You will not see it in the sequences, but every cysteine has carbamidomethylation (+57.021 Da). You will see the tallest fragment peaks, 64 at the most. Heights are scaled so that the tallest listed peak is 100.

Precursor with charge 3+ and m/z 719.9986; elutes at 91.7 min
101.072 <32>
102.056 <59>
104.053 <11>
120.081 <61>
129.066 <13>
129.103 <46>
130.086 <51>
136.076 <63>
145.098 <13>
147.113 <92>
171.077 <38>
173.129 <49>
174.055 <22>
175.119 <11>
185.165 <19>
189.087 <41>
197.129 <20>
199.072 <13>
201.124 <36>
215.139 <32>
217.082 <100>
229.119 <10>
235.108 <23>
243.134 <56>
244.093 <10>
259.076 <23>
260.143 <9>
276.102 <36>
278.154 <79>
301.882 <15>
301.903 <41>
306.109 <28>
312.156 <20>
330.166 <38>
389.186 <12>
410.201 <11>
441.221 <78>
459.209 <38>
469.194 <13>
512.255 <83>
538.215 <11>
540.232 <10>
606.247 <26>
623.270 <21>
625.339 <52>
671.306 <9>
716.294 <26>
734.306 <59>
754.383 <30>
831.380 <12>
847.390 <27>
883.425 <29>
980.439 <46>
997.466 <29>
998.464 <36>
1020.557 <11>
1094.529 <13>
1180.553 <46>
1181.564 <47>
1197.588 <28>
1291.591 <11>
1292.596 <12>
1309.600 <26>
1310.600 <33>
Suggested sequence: TDLEMQ[Deamidated]IESLNEELAYMK, doubtful, 35%; or TDLEMQIESLNEELAYMK as its M+1 isotope, doubtful, 35%; or TDLEMQIESLN[Deamidated]EELAYMK, doubtful, 15%
Precursor neutral mass: 2156.974 Da
Peak labels for the leading candidate:
| m/z | ion |
|---|---|
| 102.056 | imm E |
| 104.053 | imm M |
| 129.103 | y1-H2O |
| 130.086 | y1-NH3 |
| 136.076 | imm Y |
| 147.113 | y1 |
| 173.129 | int SL-CO |
| 189.087 | a2 |
| 199.072 | b2-H2O |
| 201.124 | int SL |
| 215.139 | int LE-CO |
| 217.082 | b2 |
| 229.119 | int DL |
| 235.108 | int AY |
| 243.134 | int LE |
| 244.093 | int NE |
| 260.143 | y2-H2O |
| 278.154 | y2 |
| 312.156 | b3-H2O |
| 330.166 | b3 |
| 441.221 | y3 |
| 459.209 | b4 |
| 512.255 | y4 |
| 625.339 | y5 |
| 754.383 | y6 |
| 883.425 | y7 |
| 980.439 | y8-NH3 |
| 997.466 | y8 |
| 998.464 | y8 iso1 |
| 1180.553 | y10-NH3 |
| 1181.564 | y10-NH3 iso1 |
| 1197.588 | y10 |
| 1309.600 | y11-NH3 |
| 1310.600 | y11-NH3 iso1 |

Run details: Species: Homo sapiens. Conditions of this sample: material: saliva; clinical group: healthy; fraction: 3. Digested with trypsin. Method used for fragmentation: HCD.